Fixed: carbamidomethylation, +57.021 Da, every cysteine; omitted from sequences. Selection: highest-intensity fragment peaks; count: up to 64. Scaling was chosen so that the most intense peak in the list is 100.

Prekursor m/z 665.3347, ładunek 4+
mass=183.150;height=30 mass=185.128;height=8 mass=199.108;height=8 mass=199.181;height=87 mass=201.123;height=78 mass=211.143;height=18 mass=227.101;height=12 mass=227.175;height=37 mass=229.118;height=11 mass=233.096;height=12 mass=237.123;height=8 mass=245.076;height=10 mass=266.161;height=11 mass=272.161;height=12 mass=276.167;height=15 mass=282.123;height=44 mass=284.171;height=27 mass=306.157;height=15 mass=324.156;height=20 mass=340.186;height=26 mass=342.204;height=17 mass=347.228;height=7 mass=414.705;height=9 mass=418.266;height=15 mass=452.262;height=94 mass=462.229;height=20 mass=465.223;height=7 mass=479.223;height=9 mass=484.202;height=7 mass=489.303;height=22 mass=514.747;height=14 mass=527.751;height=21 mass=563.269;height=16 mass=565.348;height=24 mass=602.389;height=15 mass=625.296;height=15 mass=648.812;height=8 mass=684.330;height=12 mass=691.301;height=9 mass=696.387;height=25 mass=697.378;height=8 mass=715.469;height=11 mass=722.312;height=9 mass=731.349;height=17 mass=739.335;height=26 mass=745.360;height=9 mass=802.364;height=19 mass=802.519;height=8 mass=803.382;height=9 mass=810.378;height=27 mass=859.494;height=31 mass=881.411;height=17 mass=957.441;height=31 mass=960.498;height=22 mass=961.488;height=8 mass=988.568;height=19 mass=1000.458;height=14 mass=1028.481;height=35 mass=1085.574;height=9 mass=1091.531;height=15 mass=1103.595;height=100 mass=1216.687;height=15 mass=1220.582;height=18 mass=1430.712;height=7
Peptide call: TVAPDARQYPEPIEMTYMLPAHK
Assignment confidence: 90%
Competing matches: n/a
PTMs: none
Chemical formula: C119H184N30O35S2
Mass error: +4.3 ppm
Share of listed intensity explained: 31%
Cleavages seen: 10 of 22
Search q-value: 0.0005
Protein: Vitellogenin-6 (vit-6, P18948)
Residues: 983-1005
Order taken from the database: T1-V2, P4-E11, P12-I13, T16-Y17, P20-A21, H22-K23
Fragment annotation: 284.17 [y_2], 452.26 [y_4], 565.35 [y_5], 696.39 [y_6], 960.50 [y_8], 1091.53 [y_9], 1220.58 [y_10], 1430.71 [y_12], 201.12 [b_2], 272.16 [b_3], 266.16 [y_2-H2O], 340.19 [y_6-NH3++], 306.16 [internal-PAH], 324.16 [internal-PEP], 731.35 [internal-PDARQY]
Looks chimeric with: ILDEGSLLAATVK (2+, m/z 665.39): 227.18 [b_2], 342.20 [b_3], 347.23 [y_3], 418.27 [y_4], 489.30 [y_5], 602.39 [y_6], 715.47 [y_7], 988.57 [y_10], 1103.60 [y_11], 1216.69 [y_12]

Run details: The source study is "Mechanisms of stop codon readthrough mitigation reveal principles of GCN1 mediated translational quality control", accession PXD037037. Species listed for the study: Caenorhabditis elegans and Homo sapiens. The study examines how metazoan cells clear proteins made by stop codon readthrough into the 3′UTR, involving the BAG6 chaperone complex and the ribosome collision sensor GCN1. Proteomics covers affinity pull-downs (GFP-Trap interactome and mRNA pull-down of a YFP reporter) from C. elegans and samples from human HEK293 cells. Digest: trypsin. Acquisition details: instrument Q Exactive HF, fragmentation HCD.